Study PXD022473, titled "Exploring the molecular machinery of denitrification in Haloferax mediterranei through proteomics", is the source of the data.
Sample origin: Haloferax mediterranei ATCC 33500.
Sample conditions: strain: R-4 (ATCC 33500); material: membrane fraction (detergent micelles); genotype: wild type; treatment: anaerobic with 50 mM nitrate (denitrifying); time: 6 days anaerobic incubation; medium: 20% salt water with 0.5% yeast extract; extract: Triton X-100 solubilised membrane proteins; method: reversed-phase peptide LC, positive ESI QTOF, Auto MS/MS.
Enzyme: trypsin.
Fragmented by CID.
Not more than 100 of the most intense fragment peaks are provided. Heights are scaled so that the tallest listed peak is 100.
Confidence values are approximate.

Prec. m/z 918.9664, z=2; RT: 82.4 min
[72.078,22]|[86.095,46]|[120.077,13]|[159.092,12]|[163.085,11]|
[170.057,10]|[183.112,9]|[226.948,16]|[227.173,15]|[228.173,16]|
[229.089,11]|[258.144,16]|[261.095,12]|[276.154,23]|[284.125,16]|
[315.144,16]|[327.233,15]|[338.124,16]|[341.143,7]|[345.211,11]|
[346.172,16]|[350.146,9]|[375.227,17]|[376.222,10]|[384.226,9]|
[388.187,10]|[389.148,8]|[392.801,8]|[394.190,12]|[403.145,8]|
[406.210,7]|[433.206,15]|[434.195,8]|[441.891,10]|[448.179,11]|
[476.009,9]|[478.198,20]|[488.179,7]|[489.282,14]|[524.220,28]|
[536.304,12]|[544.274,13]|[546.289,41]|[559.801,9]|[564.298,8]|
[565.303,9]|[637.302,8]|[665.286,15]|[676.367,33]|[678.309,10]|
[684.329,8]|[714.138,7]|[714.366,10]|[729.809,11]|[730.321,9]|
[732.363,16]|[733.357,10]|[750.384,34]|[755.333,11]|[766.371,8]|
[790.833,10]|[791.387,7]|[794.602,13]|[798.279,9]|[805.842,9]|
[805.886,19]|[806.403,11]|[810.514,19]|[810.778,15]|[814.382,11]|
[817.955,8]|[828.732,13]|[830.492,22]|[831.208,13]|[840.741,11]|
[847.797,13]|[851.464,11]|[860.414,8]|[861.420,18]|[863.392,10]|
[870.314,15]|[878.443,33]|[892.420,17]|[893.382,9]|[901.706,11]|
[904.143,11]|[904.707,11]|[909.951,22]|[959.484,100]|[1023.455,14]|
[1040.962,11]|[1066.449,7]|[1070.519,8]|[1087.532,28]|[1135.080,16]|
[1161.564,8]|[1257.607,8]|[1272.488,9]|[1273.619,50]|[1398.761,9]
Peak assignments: 276.154 (y2+ +EK); 375.227 (y3+ +V); 676.367 (y6+ +GML); 959.484 (y9+ +PGE); 1087.532 (y10+ +Q); 544.274 (y10++); 1273.619 (y11+ +W); 805.886 (y14++ +SSY); 227.173 (b2+ +LL); 564.298 (b5+ +SSY); 750.384 (b6+ +W); 878.443 (b7+ +Q); 1161.564 (b10+ +PGE); 258.144 (y2-H2O+); 1070.519 (y10-NH3+); 546.289 (b5-H2O+); 732.363 (b6-H2O+); 860.414 (b7-H2O+); 861.420 (b7-NH3+); 536.304 (a5+); 909.951 (precursor-H2O++); 284.125 (PGE internal); 341.143 (PGEG internal); 72.078 (immonium V); 86.095 (immonium L/I); 159.092 (immonium W)
Proposed peptides:
  LLSSYWQPGEGMLVEK, 0.85
Modified residues: none; Theoretical neutral mass: 1835.9128 Da; Error: +3.0 ppm; Intensity explained: 42%; Bond coverage: 7 of 15; Neutral mass: 1835.918 Da; Stretches of unproven order: S3-Y5, P8-E10, G11-L13, E15-K16